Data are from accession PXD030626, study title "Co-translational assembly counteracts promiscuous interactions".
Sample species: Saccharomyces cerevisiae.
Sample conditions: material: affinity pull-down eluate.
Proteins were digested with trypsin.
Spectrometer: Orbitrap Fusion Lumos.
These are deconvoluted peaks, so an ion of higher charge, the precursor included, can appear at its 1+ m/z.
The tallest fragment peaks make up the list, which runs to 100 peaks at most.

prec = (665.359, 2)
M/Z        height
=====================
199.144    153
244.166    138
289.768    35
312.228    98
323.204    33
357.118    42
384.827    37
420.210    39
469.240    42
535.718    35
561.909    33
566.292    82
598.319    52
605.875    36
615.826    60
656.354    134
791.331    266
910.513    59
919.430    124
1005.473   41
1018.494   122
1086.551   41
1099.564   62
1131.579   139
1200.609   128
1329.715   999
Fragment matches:
| m/z | ion |
|---|---|
| 199.144 | b2 |
| 312.228 | b3 |
| 420.210 | y4 |
| 566.292 | y10(2+) |
| 615.826 | y11(2+) |
| 656.354 | parent-H2O(2+) |
| 791.331 | y7 |
| 910.513 | b8 |
| 919.430 | y8 |
| 1018.494 | y9 |
| 1131.579 | y10 |
| 1329.715 | parent |
ID: VVIVKPHDEGSK plus a sodium ion in place of a proton (+21.982 Da), site not determined
Probability: 0.90